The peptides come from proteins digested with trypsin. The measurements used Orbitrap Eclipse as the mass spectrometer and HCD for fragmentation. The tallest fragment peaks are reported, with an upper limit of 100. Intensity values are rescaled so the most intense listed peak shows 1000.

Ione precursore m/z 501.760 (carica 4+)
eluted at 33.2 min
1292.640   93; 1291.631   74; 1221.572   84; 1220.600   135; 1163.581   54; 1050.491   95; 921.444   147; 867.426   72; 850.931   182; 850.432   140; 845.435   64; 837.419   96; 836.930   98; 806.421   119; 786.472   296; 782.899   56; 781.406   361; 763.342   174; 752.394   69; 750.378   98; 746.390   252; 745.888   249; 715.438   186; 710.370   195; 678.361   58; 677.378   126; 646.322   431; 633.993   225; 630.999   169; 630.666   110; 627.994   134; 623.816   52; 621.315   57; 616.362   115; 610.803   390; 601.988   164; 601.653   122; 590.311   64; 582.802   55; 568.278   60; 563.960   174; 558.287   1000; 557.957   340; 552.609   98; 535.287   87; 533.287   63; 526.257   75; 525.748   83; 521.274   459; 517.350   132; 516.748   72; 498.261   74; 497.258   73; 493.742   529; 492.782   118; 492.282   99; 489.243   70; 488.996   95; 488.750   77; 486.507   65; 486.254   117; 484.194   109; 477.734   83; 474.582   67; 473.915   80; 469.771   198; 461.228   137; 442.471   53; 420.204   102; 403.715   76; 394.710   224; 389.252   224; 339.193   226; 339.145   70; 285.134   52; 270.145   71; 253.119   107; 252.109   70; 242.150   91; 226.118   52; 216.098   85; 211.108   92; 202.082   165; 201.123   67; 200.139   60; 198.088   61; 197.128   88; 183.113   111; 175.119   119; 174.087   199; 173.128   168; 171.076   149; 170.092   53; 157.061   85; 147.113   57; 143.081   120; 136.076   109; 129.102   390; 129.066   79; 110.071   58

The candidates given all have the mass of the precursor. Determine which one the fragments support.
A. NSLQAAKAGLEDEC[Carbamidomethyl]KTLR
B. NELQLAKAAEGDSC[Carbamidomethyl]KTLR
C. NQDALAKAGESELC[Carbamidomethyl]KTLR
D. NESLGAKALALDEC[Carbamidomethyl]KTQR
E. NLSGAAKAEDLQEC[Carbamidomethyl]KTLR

A, namely NSLQAAKAGLEDEC[Carbamidomethyl]KTLR. Totals of matched b and y ions: 26 for A, 6 for B, 6 for C, 3 for D and 15 for E.

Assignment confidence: confident, 99%
Fragment ions:
a2 174.087
y1 175.119
b2 202.082
int. AGL 242.150
y5(2+) 339.193
y3 389.252
y6-18(2+) 394.710
y6(2+) 403.715
y7(2+) 461.228
y12(3+) 473.915
p-18(4+) 497.258
y8-18(2+) 516.748
y4 517.350
y14(3+) 521.274
y8(2+) 525.748
b11-18(2+) 533.287
y15(3+) 563.960
b6-17 568.278
y16(3+) 601.653
y16(3+) 13C 601.988
y10(2+) 610.803
y17(3+) 630.666
y17(3+) 13C 630.999
y11(2+) 646.322
y5 677.378
y12(2+) 710.370
y13(2+) 745.888
y13(2+) 13C 746.390
y14(2+) 781.406
y6 806.421
y15-17(2+) 836.930
y15(2+) 845.435
y7 921.444
y8 1050.491
y9 1163.581
y10 1220.600
y11 1291.631
y11 13C 1292.640